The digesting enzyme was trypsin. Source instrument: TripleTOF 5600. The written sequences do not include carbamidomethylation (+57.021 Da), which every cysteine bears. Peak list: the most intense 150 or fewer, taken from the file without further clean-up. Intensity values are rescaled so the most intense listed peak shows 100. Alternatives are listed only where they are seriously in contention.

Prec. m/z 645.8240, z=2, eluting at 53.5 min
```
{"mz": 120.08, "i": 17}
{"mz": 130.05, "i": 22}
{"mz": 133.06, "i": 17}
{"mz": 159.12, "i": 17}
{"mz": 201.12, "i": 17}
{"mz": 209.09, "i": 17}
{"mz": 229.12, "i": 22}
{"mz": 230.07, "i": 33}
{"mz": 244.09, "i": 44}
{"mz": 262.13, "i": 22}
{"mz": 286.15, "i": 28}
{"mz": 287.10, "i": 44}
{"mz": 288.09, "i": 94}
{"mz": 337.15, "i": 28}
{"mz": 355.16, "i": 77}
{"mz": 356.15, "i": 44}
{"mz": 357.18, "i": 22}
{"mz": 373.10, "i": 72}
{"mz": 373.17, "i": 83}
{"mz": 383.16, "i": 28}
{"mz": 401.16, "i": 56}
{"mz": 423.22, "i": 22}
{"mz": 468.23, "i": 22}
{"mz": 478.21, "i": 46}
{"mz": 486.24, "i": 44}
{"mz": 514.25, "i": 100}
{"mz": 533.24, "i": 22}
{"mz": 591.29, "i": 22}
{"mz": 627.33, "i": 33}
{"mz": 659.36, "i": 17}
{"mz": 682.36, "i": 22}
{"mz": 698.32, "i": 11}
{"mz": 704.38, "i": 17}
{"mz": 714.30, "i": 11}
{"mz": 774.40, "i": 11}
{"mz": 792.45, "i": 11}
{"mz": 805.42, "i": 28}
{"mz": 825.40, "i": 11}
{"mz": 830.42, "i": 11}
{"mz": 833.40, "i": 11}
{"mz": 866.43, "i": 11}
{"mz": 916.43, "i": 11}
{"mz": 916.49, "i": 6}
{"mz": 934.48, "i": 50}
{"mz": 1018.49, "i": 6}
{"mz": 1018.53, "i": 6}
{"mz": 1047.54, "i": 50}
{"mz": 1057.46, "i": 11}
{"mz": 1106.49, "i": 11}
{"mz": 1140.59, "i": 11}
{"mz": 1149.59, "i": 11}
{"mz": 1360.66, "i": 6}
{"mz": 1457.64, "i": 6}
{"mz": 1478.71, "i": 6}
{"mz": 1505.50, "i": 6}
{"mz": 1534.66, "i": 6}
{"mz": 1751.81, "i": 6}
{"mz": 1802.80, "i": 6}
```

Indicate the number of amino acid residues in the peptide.
It has 11 residues.

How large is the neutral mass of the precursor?
It comes to 1289.633 Da, via (m/z − 1.00728) × 2.

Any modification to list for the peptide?
No, none.

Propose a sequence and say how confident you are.
1) DQLETLIESDK (confidence 0.99)

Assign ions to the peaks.
y2	262.13
y4	478.21
y5	591.29
y6	704.38
y7	805.42
y8	934.48
y9	1047.54
b2	244.09
b3	357.18

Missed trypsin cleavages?
The peptide contains none.

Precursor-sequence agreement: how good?
The theoretical m/z is 645.8248, which gives an error of -1.3 ppm.